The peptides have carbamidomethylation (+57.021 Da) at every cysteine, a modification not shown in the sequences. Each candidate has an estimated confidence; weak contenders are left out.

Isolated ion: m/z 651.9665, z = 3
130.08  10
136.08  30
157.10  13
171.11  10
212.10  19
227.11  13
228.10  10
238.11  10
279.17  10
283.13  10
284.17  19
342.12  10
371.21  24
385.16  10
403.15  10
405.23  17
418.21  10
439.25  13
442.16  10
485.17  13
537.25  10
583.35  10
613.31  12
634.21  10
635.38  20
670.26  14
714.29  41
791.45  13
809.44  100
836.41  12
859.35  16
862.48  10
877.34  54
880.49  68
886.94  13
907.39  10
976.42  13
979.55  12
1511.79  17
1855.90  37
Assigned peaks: 284.17 is y2 +HK, 371.21 is y3 +S, 583.35 is y5 +VL, 809.44 is y7 +PE, 405.23 is y7++, 880.49 is y8 +A, 979.55 is y9 +V, 1511.79 is y14, 836.41 is y15++ +C, 886.94 is y16++ +T, 130.08 is y1-NH3, 791.45 is y7-H2O, 862.48 is y8-H2O, 714.29 is b7-H3PO4, 877.34 is b8-H3PO4, 976.42 is b9-H3PO4, 171.11 is internal VA, 212.10 is internal PN, 439.25 is internal PEVL, 136.08 is immonium Y
Matches:
#1 T[Phospho]TCGTPNYVAPEVLSHK (probable)
#2 TT[Phospho]CGTPNYVAPEVLSHK (unlikely)
The site of the modification is ambiguous.
Modified residues: phosphorylation on T1
Elemental formula: C81H129N22O30PS
Theoretical neutral mass: 1952.8703 Da
Mass error: +3.8 ppm
Matched intensity: 66%
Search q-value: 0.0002
From protein: CBL-interacting serine/threonine-protein kinase 8 (CIPK8, Q9STV4)
Residues: 166-182
Residues whose order the peaks leave open: G4-Y8, P11-E12, V13-L14, H16-K17

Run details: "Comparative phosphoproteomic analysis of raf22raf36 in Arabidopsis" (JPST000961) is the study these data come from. In terms of species, the sample is from Arabidopsis thaliana. The protein sample was treated with trypsin for digestion. For these measurements the instrument was TripleTOF 5600.